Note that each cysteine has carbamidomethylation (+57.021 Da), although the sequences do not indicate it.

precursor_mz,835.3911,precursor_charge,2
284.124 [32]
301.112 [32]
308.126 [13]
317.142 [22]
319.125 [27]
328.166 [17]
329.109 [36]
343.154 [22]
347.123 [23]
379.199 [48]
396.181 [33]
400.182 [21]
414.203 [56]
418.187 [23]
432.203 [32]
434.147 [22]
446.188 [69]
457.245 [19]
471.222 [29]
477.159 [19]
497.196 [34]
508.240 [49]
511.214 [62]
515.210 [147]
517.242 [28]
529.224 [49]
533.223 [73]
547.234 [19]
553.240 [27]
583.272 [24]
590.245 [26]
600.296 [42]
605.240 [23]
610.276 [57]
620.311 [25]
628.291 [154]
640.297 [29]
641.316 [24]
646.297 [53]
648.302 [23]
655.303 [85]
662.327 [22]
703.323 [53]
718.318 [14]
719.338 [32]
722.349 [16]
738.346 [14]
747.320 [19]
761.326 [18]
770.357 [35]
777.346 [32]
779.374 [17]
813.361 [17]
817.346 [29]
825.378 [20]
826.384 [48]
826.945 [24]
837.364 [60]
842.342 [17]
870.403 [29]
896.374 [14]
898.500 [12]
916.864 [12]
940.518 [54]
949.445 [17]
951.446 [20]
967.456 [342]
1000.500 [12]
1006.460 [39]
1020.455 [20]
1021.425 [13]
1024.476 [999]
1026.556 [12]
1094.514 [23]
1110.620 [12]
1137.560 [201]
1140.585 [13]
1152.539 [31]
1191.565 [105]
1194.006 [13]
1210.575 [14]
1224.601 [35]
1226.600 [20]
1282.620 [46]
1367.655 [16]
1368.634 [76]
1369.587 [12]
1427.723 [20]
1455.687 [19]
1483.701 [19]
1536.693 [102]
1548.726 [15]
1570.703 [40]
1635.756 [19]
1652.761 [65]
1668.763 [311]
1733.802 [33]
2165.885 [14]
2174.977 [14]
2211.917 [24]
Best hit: VDSSGSIGPTNFETMK
Match confidence: high
Modifications: none; Formula: C70H112N18O27S; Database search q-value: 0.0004; Protein: Collagen alpha-5(VI) chain (Col6a5, A6H584); Position in protein: 665-680; Organism: Mus musculus; Observed mass: 1668.768 Da; Order not fixed by the main ion series: T10-N11, T14-K16
Peak identities:
| m/z | ion |
|---|---|
| 379.199 | y3 |
| 508.240 | y4 |
| 655.303 | y5 |
| 870.403 | y7 |
| 967.456 | y8 |
| 1024.476 | y9 |
| 1137.560 | y10 |
| 1224.601 | y11 |
| 641.316 | y12 2+ |
| 1368.634 | y13 |
| 1455.687 | y14 |
| 1570.703 | y15 |
| 446.188 | b5 |
| 533.223 | b6 |
| 646.297 | b7 |
| 703.323 | b8 |
| 949.445 | y8-H2O |
| 1006.460 | y9-H2O |
| 719.338 | y14-H2O 2+ |
| 777.346 | y15-NH3 2+ |
| 284.124 | b3-H2O |
| 515.210 | b6-H2O |
| 628.291 | b7-H2O |
| 826.384 | p-H2O 2+ |
| 319.125 | int(SSGS) |

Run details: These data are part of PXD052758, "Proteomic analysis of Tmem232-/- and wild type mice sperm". Species sampled: Mus musculus. Experimental condition: material: sperm from caudal epididymis; time: 8 weeks old; multiplexed genotypes: Tmem232 knockout and wild type. Enzyme: trypsin. Instrument | timsTOF Pro. Processing: isotope clusters collapsed and converted to charge 1; other peaks left as measured.